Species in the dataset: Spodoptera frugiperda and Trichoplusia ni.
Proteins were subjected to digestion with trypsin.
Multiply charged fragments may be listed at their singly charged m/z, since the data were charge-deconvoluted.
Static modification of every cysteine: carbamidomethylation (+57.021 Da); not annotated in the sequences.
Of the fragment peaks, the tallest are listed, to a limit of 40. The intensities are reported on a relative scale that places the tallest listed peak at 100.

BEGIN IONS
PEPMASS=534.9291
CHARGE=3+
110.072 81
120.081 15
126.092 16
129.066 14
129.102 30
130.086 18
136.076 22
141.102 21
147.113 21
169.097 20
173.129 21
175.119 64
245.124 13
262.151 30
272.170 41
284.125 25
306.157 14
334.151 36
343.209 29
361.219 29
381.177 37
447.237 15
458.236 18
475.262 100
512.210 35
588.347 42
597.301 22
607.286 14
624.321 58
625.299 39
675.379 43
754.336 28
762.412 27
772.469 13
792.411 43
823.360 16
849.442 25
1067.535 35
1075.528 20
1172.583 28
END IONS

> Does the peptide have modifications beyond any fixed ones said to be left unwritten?
No modification to report.

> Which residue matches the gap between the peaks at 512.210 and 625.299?
The gap amounts to 113.089; the matching residue is leucine or isoleucine (L/I) at residue mass 113.084.

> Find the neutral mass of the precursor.
1601.765 Da. Working: subtract the proton mass 1.00728 from the m/z, then multiply by 3.

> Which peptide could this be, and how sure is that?
- ATHSDLESSSLNVSR - 99%

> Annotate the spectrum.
[(110.072, "imm H"), (175.119, "y1"), (245.124, "y2-NH3"), (262.151, "y2"), (343.209, "y3-H2O"), (361.219, "y3"), (458.236, "y4-NH3"), (475.262, "y4"), (512.210, "b5"), (588.347, "y5"), (597.301, "a6"), (607.286, "b6-H2O"), (625.299, "b6"), (675.379, "y6"), (754.336, "b7"), (762.412, "y7"), (823.360, "b8-H2O"), (849.442, "y8")]

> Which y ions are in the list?
y1, y2, y3, y4, y5, y6, y7 and y8.

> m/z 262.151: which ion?
The signal at m/z 262.151 is annotated y2: the last 2 residues (SR), charge 1+.

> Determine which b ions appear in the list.
b5, b6 and b7.